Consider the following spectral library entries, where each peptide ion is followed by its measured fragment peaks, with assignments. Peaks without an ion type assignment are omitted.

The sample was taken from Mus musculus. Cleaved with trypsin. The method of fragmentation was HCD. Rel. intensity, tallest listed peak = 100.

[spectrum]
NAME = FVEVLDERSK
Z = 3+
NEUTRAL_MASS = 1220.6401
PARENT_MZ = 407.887
Ion m/z  I (%)  Annotation
102.055  4  immonium E
120.081  100  immonium F
129.102  9  y1-H2O
130.086  4  y1-NH3
147.113  4  y1
201.123  34  internal-VE-CO
211.108  3  internal-VE-H2O
219.149  31  a2
229.118  16  internal-VE
234.145  1  y2
247.144  5  b2
251.142  3  y4-H2O(2+)
260.148  4  y4(2+)
286.151  1  internal-ER
317.662  2  y5(2+)
374.203  4  y6(2+)
390.245  5  y3
423.737  2  y7(2+)
479.253  6  y8-H2O(2+)
501.278  3  y4-H2O
502.263  2  y4-NH3
519.288  19  y4
616.306  2  y5-H2O
617.291  2  y5-NH3
634.315  18  y5
729.390  1  y6-H2O
747.398  15  y6
846.465  6  y7
Estimated confidence: 99%